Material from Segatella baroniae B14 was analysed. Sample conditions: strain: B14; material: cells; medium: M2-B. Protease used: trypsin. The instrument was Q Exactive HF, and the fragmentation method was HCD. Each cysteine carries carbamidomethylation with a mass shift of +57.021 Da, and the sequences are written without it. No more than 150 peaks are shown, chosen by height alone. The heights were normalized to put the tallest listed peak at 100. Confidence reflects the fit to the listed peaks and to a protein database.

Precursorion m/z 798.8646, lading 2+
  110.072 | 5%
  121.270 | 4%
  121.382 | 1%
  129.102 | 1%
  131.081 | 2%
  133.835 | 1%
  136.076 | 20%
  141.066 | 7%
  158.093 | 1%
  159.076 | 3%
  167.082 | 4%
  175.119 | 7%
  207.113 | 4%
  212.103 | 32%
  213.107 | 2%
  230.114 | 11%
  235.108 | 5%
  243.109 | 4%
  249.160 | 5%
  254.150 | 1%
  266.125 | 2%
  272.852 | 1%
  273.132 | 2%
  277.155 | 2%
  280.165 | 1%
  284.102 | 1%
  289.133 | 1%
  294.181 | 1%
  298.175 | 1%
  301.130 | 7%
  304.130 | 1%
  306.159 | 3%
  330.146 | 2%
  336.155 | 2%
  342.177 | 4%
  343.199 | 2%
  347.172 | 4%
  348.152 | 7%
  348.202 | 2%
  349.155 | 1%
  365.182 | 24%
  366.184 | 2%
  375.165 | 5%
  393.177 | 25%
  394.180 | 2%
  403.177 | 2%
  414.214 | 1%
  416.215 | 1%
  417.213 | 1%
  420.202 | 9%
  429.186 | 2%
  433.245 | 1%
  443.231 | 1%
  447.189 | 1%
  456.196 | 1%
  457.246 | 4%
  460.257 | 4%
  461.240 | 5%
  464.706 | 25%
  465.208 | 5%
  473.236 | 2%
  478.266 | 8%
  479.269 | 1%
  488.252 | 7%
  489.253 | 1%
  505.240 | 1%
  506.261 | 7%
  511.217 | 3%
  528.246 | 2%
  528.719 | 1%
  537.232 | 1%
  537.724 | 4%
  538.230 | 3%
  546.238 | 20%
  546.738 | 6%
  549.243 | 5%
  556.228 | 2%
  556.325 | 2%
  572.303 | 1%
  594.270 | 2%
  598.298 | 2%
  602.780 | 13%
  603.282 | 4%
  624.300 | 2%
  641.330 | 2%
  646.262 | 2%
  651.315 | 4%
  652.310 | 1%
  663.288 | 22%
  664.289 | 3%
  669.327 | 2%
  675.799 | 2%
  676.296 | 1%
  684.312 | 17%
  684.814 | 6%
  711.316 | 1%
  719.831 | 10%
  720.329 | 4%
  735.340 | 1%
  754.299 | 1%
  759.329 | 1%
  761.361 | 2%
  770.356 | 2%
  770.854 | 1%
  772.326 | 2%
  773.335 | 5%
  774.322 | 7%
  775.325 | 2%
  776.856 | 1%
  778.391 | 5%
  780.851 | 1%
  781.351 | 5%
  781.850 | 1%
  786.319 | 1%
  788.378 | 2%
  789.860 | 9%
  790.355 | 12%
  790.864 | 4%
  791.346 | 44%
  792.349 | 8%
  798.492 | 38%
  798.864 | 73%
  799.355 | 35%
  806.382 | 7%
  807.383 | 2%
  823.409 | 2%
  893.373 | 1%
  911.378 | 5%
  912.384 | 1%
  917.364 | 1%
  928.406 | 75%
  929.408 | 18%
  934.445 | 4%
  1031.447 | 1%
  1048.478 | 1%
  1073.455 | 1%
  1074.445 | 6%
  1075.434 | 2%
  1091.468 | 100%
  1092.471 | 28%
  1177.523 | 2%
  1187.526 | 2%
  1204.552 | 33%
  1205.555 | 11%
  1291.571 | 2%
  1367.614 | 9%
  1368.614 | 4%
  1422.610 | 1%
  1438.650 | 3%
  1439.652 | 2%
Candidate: GTAYIYHQNENMR, 99%
Modifications: none; Chemical formula: C68H101N21O22S; Theoretical neutral mass: 1595.7151 Da; Explained intensity: 83%; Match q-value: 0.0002; From protein: OmpA-related protein (PBR_2166, D8DWT8); Position in protein: 242-254; Protein's organism: Segatella baroniae; Observed mass: 1595.715 Da
Ions assigned: {"1091.47": "y8", "928.41": "y7", "798.86": "p 2+", "791.35": "y6", "1204.55": "y9", "212.10": "b3-H2O", "1092.47": "y8 isotope", "393.18": "b4", "464.71": "y7 2+", "365.18": "a4", "663.29": "y5", "136.08": "immonium Y", "546.24": "y8 2+", "929.41": "y7 isotope", "684.31": "y10 2+", "602.78": "y9 2+", "790.36": "p-NH3 2+", "1205.56": "y9 isotope", "230.11": "b3", "719.83": "y11 2+", "1367.61": "y10", "420.20": "y3", "789.86": "p-H2O 2+", "792.35": "y6 isotope", "478.27": "a5", "488.25": "b5-H2O", "175.12": "y1", "774.32": "y6-NH3", "506.26": "b5", "806.38": "b7", "301.13": "internal YH", "141.07": "b2-H2O", "684.81": "y10 2+ isotope", "1074.45": "y8-NH3", "546.74": "y8 2+ isotope", "375.17": "b4-H2O", "773.34": "y6-H2O", "235.11": "internal AY", "549.24": "y4", "911.38": "y7-NH3", "110.07": "immonium H", "778.39": "a7", "465.21": "y7 2+ isotope", "249.16": "internal YI-CO", "603.28": "y9 2+ isotope", "243.11": "internal QN", "207.11": "internal AY-CO", "720.33": "y11 2+ isotope", "651.32": "b6-H2O", "1368.61": "y10 isotope", "537.72": "y8-NH3 2+", "934.45": "b8", "1438.65": "y11", "538.23": "y8-NH3 2+ isotope", "664.29": "y5 isotope", "306.16": "y2", "159.08": "b2", "1187.53": "y9-NH3", "277.16": "internal YI", "770.36": "y12 2+", "366.18": "a4 isotope", "394.18": "b4 isotope", "1177.52": "b10", "646.26": "y5-NH3", "336.16": "internal TAY", "266.13": "internal HQ", "429.19": "internal YHQ", "669.33": "b6", "641.33": "a6", "273.13": "internal YH-CO", "788.38": "b7-H2O", "213.11": "b3-H2O isotope", "594.27": "y9-NH3 2+", "675.80": "y10-NH3 2+", "131.08": "a2", "1439.65": "y11 isotope", "807.38": "b7 isotope", "1291.57": "b11", "403.18": "y3-NH3", "775.33": "y6-NH3 isotope", "414.21": "internal IYH", "770.85": "y12 2+ isotope", "158.09": "y1-NH3", "711.32": "y11-NH3 2+", "479.27": "a5 isotope", "1073.46": "y8-H2O", "1422.61": "b12", "1048.48": "b9", "456.20": "y7-NH3 2+", "912.38": "y7-NH3 isotope", "289.13": "y2-NH3", "676.30": "y10-NH3 2+ isotope", "489.25": "b5-H2O isotope", "537.23": "y8-H2O 2+"}